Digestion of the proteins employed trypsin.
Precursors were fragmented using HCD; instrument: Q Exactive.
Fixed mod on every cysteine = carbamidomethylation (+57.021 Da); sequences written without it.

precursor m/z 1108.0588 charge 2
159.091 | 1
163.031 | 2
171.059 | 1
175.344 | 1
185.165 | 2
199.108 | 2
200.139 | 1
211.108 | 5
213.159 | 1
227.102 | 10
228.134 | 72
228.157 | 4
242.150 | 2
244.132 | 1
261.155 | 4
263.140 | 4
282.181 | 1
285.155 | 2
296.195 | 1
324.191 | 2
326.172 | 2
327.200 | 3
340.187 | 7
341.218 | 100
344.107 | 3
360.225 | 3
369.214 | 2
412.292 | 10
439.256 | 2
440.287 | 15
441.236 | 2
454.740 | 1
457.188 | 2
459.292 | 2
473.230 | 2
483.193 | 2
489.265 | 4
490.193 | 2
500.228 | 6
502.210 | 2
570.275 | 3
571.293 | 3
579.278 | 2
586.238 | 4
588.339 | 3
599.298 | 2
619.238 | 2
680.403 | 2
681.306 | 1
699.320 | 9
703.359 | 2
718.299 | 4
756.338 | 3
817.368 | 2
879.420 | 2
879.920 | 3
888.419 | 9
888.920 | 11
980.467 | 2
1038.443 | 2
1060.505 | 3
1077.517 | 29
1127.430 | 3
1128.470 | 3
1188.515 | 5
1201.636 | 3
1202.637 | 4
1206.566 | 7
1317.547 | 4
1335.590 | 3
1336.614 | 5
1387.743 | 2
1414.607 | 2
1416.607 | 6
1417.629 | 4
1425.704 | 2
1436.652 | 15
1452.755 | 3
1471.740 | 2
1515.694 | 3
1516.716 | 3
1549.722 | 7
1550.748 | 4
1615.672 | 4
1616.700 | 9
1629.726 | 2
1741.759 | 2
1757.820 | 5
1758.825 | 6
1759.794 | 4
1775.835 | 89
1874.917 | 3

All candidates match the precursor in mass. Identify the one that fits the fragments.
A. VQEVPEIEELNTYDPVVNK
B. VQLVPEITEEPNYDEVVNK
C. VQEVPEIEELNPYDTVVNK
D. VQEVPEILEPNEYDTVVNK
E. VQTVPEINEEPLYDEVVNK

The answer is B.

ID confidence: 99%
Annotated peaks: 261.16 = y2 | 360.23 = y3 | 459.29 = y4 | 588.34 = y5 | 703.36 = y6 | 980.47 = y8 | 1077.52 = y9 | 1206.57 = y10 | 1335.59 = y11 | 1436.65 = y12 | 1549.72 = y13 | 1775.84 = y15 | 888.42 = y15 2+ | 1874.92 = y16 | 228.13 = b2 | 341.22 = b3 | 440.29 = b4 | 244.13 = y2-NH3 | 1060.51 = y9-NH3 | 1757.82 = y15-H2O | 1758.83 = y15-NH3 | 879.42 = y15-H2O 2+ | 211.11 = b2-NH3 | 324.19 = b3-NH3 | 200.14 = a2 | 412.29 = a4 | 185.17 = int(LV-CO) | 199.11 = int(PE-CO) | 213.16 = int(LV) | 227.10 = int(PE) | 242.15 = int(QL) | 326.17 = int(VPE) | 340.19 = int(PEI) | 439.26 = int(LVPE) | 441.24 = int(PEIT) | 490.19 = int(PNYD) | 570.28 = int(PEITE) | 619.24 = int(PNYDE) | 699.32 = int(PEITEE) | 718.30 = int(PNYDEV) | 879.92 = y15-H2O 2+ M+1 | 888.92 = y15 2+ M+1